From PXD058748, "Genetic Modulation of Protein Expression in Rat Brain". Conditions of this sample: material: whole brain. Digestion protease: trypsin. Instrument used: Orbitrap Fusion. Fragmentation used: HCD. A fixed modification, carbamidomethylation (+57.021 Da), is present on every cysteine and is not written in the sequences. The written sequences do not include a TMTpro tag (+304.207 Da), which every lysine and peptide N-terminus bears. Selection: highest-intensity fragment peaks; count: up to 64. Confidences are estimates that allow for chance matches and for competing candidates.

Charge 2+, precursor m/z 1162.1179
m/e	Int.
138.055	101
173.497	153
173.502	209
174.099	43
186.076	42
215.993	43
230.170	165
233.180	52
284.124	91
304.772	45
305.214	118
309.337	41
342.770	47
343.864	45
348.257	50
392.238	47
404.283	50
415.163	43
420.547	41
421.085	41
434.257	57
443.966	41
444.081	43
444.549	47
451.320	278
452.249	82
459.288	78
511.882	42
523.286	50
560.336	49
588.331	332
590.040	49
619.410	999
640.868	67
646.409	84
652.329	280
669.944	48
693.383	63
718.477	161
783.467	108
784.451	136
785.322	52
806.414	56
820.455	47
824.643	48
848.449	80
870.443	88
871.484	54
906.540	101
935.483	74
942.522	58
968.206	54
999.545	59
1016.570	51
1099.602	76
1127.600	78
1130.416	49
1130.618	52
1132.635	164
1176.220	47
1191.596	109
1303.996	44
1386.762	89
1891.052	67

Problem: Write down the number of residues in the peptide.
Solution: The peptide is 17 residues long.

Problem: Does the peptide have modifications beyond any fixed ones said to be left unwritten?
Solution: Yes, namely oxidation on M1.

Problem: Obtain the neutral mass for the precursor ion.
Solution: 2322.221 Da = 2 × (m/z − 1.00728).

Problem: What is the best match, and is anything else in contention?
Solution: M(+15.99)AEPVSAGQPEGMVPAK - almost certain, 99%

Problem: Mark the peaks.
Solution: internal-PEG 284.124; tag ion 305.214; internal-PEGM 415.163; y1+ 451.320; b1+ 452.249; b2-CH4SO+ 459.288; b2+ 523.286; b3-CH4SO+ 588.331; y3+ 619.410; b3+ 652.329; y4+ 718.477; b5-CH4SO+ 784.451; a5+ 820.455; b5+ 848.449; b6-CH4SO+ 871.484; y6+ 906.540; b6+ 935.483; b7-CH4SO+ 942.522; b8-CH4SO+ 999.545; b9-CH4SO+ 1127.600; y8+ 1132.635; b9+ 1191.596

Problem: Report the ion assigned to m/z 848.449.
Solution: m/z 848.449 is due to b5+, that is, the first 5 residues (MAEPV), charge 1+.

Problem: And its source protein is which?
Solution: G protein-regulated inducer of neurite outgrowth 1 (Gprin1, A0A8I6AJM0), residues 312 to 328.